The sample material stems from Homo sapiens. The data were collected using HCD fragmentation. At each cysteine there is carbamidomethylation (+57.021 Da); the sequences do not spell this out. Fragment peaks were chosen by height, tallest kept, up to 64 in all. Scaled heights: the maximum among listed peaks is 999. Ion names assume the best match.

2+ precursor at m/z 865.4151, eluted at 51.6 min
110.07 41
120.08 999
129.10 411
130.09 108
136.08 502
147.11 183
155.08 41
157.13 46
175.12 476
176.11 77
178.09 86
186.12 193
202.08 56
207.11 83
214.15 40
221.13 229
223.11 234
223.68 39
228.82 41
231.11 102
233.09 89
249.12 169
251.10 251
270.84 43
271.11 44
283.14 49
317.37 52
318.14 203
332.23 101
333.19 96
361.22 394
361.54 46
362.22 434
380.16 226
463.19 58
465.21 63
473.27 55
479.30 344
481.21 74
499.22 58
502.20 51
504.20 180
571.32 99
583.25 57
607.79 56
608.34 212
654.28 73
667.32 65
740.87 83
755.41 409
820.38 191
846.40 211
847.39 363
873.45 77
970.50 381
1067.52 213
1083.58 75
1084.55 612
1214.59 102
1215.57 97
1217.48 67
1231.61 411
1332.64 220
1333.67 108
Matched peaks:
147.11 y1 +K
332.23 y3 +GK
479.30 y4 +F
608.34 y5 +E
755.41 y6 +F
970.50 y8 +SQ
1084.55 y9 +N
1231.61 y10 +F
251.10 b2 +YS
499.22 b4 +FT
129.10 y1-H2O
130.09 y1-NH3
1067.52 y9-NH3
1214.59 y10-NH3
607.79 y10-NH3^2+
233.09 b2-H2O
380.16 b3-H2O
481.21 b4-H2O
223.11 a2
186.12 int. GK
202.08 int. NS
221.13 int. FT-CO
231.11 int. FT-H2O
249.12 int. FT
333.19 int. FGK
120.08 immonium F
136.08 immonium Y
Top candidate: YSFTFNSQFEFGKK
Reliability: 99%
Competing matches: -
Modifications: none | Elemental formula: C83H112N18O23 | Monoisotopic mass: 1728.8148 Da | Precursor mass error: +0.5 ppm | Matched intensity: 61% | Backbone bonds with an ion: 9 of 13 | Species: Homo sapiens | Neutral mass: 1728.816 Da